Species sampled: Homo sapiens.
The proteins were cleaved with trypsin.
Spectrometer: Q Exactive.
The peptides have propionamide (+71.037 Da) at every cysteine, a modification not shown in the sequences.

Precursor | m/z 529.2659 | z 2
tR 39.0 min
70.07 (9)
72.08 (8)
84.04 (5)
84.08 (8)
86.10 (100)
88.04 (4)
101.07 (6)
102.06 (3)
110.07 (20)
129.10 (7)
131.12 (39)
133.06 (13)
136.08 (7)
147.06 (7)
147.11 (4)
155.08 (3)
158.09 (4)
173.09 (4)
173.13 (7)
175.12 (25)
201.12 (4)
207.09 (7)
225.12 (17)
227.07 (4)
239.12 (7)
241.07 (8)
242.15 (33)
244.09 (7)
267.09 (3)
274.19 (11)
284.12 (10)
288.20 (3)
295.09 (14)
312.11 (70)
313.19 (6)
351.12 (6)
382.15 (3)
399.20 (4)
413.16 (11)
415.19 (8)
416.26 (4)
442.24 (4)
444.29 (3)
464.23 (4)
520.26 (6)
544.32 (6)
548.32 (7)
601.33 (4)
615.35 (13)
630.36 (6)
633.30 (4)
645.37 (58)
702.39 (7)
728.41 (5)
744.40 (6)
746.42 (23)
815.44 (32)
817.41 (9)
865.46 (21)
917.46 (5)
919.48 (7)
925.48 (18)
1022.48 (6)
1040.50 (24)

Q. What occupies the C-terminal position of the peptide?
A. Arginine, R.

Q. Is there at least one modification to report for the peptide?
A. No.

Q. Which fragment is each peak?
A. 175.12: y1 | 548.32: y4 | 645.37: y5 | 746.42: y6 | 442.24: y7(2+) | 312.11: b2 | 413.16: b3 | 158.09: y1-NH3 | 728.41: y6-H2O | 865.46: y7-H2O | 147.06: a1 | 284.12: a2 | 520.26: p-H2O(2+) | 239.12: internal HT | 70.07: imm(P) | 86.10: imm(L/I) | 110.07: imm(H) | 136.08: imm(Y)

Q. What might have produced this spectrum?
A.
#1 CHTPPLYR (almost certain)
Probable co-eluting peptide: LQAEAQQLR/2 at m/z 528.79, with 242.15: b2 | 288.20: y2 | 313.19: b3 | 416.26: y3 | 544.32: y4 | 615.35: y5 | 744.40: y6 | 815.44: y7